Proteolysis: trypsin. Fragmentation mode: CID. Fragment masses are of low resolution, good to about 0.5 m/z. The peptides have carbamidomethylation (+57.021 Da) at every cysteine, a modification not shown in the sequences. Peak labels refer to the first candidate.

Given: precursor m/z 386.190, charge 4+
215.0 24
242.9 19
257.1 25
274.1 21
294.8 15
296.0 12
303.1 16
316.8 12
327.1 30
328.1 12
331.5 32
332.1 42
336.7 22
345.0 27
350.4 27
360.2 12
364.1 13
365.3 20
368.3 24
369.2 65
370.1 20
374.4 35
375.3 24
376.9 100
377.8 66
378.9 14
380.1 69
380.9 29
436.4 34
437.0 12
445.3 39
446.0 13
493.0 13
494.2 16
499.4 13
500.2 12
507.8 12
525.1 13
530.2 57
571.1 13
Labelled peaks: 445.3: y7++; 327.1: b5++; 303.1: y2; 364.1: b3
Putative peptide: IHLECQVDEDRK, probability 98%
Molecular formula: C63H104N20O23S
Calculated mass: 1540.7304 Da
Cleavages seen: 3 of 11
Measured neutral mass: 1540.731 Da
Stretches of unproven order: I1-L3, E4-C5, Q6-D10, R11-K12